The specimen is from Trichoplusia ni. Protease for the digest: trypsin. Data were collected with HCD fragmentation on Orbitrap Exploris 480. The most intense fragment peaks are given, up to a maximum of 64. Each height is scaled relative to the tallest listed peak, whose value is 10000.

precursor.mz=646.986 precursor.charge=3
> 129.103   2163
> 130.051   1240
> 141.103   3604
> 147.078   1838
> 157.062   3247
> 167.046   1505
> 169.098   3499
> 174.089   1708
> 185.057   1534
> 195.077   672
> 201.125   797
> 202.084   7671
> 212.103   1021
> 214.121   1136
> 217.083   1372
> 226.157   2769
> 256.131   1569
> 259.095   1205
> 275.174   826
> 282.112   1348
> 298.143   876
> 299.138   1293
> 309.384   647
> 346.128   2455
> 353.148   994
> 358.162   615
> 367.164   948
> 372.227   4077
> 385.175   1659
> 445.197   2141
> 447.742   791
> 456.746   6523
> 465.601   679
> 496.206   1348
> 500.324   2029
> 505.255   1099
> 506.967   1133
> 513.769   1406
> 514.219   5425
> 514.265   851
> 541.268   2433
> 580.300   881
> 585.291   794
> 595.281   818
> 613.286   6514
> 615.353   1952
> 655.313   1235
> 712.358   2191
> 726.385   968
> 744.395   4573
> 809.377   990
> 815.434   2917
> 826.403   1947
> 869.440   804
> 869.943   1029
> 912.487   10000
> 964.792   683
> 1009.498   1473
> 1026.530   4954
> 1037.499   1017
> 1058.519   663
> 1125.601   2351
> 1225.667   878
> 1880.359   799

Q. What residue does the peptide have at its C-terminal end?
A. Residue: glutamine (Q).

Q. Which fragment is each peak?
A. 130.05 (y1-NH3), 141.10 (int(PA-CO)), 147.08 (y1), 169.10 (int(PA)), 174.09 (a2), 185.06 (b2-NH3), 202.08 (b2), 212.10 (int(NP)), 214.12 (int(VN)), 217.08 (int(SE)), 226.16 (int(KP)), 256.13 (int(PAS)), 259.10 (int(EE)), 275.17 (y2), 282.11 (b3-NH3), 298.14 (int(PAE)), 299.14 (b3), 346.13 (int(SEE)), 353.15 (b4-NH3), 358.16 (int(EEV)), 372.23 (y3), 385.18 (int(PASE)), 445.20 (int(SEEV)), 447.74 (y8-H2O++), 456.75 (y8++), 500.32 (y4), 505.26 (y9-NH3++), 513.77 (y9++), 514.22 (int(PASEE)), 541.27 (int(PAEDK)), 613.29 (int(PASEEV)), 615.35 (y5), 726.39 (y6-H2O), 744.40 (y6), 815.43 (y7), 869.44 (y16++), 869.94 (y16++ iso1), 912.49 (y8), 1009.50 (y9-NH3), 1026.53 (y9), 1125.60 (y10)

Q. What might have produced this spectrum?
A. SNPASEEVVNPAEDKPKQ, very high

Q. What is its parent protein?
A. NADH dehydrogenase [ubiquinone] iron-sulfur protein 3, mitochondrial (LOC113505291, A0A7E5WTW0), residues 248 to 265.

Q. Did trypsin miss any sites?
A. Yes, 1: after K17.